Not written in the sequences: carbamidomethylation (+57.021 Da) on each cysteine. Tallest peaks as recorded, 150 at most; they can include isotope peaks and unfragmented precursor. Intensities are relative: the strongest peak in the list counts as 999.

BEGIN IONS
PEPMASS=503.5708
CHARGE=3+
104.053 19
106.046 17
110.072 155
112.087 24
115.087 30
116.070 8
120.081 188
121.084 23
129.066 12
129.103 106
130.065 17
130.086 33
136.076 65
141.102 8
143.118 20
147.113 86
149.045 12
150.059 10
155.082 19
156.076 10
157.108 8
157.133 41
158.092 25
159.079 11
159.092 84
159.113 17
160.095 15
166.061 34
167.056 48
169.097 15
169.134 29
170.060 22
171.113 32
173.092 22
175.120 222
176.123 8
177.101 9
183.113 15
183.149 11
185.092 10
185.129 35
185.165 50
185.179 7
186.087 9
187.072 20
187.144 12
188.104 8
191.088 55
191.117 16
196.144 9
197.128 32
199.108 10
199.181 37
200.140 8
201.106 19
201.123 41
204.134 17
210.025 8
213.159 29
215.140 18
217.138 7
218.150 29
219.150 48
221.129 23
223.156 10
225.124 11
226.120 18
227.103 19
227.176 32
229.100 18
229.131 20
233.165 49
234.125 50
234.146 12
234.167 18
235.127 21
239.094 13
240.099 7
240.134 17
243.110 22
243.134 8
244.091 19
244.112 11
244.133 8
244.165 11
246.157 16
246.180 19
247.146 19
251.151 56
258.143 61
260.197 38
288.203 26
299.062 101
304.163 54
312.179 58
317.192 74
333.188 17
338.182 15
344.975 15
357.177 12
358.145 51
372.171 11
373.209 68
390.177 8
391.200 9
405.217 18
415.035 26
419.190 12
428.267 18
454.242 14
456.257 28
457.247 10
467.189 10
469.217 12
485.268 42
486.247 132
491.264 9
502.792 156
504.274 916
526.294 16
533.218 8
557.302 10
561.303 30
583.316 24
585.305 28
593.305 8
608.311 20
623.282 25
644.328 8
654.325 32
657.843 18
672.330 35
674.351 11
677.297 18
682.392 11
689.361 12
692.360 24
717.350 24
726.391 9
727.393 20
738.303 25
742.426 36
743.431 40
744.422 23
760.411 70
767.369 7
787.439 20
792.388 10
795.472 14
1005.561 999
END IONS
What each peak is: 175.12 is y1, 304.16 is y2, 419.19 is y3, 623.28 is y5, 738.30 is y6, 456.26 is b4, 585.31 is b5, 672.33 is b6, 157.11 is y1-H2O, 158.09 is y1-NH3, 654.33 is b6-H2O, 557.30 is a5, 112.09 is immonium R-NH3, 120.08 is immonium F, 121.08 is immonium F isotope, 176.12 is y1 isotope
Likeliest peptide: RDALESVDGFDER (confidence 90%)
Modified residues: none; Calculated monoisotopic mass: 1507.6903 Da; Precursor mass error: +0.2 ppm; Backbone bonds with an ion: 8 of 12; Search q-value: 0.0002; Measured neutral mass: 1507.691 Da

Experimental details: The biological material was derived from Streptomyces rimosus subsp. rimosus. Sample conditions: material: cells. Peptides were generated by digestion with trypsin. Data were collected on Q Exactive HF. The software merged each recognised isotope cluster into one peak at charge 1.